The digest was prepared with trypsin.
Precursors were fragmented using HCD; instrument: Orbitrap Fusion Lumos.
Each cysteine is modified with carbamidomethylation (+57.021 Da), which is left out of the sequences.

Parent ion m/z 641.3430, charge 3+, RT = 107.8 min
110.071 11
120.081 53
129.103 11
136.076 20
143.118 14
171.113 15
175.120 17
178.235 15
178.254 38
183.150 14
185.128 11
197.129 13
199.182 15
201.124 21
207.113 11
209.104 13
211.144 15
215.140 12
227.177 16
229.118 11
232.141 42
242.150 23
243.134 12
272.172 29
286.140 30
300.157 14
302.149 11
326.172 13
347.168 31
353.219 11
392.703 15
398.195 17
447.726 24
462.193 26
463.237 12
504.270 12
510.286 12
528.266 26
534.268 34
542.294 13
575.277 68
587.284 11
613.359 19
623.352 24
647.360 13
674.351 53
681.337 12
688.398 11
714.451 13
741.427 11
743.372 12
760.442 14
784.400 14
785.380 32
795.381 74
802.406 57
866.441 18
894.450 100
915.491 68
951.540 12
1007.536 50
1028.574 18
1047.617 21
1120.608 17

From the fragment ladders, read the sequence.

The neutral mass of the precursor (m/z 641.3430, 3+) is 1921.007 Da.

y series from the C-terminal end, starting value H2O + H+ (19.018):
y1 175.120: +156.102 = R
y2 232.141: +57.021 = G
y3 347.168: +115.027 = D
y4 462.193: +115.025 = D
y5 575.277: +113.084 = L/I
y6 674.351: +99.074 = V
y7 802.406: +128.055 = Q
y8 915.491: +113.085 = L/I
y9 1028.574: +113.083 = L/I
MH+ minus the last y ion: 893.44 = an open gap

The b series goes from the N-terminus, and its starting value is a proton (1.007):
b2 209.104: +208.097 = a mass that would fit A + H
b(n) 534.268: +325.164 = an open gap
b(n) 681.337: +147.069 = F
b(n) 795.381: +114.044 = N
b(n) 894.450: +99.069 = V
b(n) 1007.536: +113.086 = L/I
b(n) 1120.608: +113.072 = L/I

The steps fix {208.097}{325.164}FNVLLQVLDDGR, where a mass stands for residues that they leave open. Leu and Ile weigh the same, so both are written L.

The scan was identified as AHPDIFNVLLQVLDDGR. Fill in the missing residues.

208.097 Da is AH, whose residues add up to 208.096.
325.164 Da is PDI, whose residues add up to 325.164.
Its calculated mass is 1921.006 Da, and the precursor gives 1921.007.

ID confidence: very high, 99%
Fragment assignments: 894.450 [b8], 795.381 [b7], 575.277 [y5], 915.491 [y8], 802.406 [y7], 120.081 [F immonium], 674.351 [y6], 1007.536 [b9], 232.141 [y2], 534.268 [b5], 785.380 [y7-17], 347.168 [y3], 462.193 [y4], 447.726 [b8(2+)], 242.150 [LQ internal], 201.124 [DI-28 internal], 1028.574 [y9], 175.120 [y1], 398.195 [b7(2+)], 1120.608 [b10], 227.177 [LL internal], 392.703 [y7-18(2+)], 199.182 [LL-28 internal], 784.400 [y7-18], 209.104 [b2], 326.172 [PDI internal], 681.337 [b6], 504.270 [b9(2+)], 110.071 [H immonium], 229.118 [DI internal], 587.284 [PDIFN internal]